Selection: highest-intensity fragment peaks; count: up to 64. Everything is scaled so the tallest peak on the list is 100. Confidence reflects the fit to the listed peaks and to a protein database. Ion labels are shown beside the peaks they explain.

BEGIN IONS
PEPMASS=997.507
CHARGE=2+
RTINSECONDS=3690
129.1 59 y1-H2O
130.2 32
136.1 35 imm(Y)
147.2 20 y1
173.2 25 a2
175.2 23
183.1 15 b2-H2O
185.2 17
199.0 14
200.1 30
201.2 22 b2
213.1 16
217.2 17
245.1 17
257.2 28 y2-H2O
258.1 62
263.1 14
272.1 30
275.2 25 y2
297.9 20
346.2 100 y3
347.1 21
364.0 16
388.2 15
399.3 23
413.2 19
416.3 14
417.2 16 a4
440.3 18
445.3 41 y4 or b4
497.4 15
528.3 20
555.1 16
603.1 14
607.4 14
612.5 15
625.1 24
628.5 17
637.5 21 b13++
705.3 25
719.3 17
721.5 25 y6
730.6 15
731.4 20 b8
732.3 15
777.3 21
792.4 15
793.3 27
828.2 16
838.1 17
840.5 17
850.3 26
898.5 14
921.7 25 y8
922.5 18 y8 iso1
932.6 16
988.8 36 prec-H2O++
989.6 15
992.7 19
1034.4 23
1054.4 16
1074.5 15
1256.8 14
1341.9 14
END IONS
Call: VTDEGDGGTKIAEYLVAQK
ID confidence: secure
Runners-up: none
Elemental formula: C86H140N22O32
Calculated mass: 1993.0004 Da
Backbone bonds with an ion: 7 of 18
Source protein: Electron transfer flavoprotein subunit beta (etfB, I7G6A9)
Protein positions: 243-261
Species: Mycolicibacterium smegmatis
Precursor neutral mass: 1992.999 Da

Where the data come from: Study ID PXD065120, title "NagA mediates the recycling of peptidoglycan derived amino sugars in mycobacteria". Source organism: Mycolicibacterium smegmatis. The sample: material: whole cells; medium: Middlebrook 7H9; time: mid-exponential phase (OD600 0.8); genotype: wild type. Proteolysis: trypsin. The data come from Orbitrap Fusion. The fragment scans are low resolution (about ±0.5 m/z).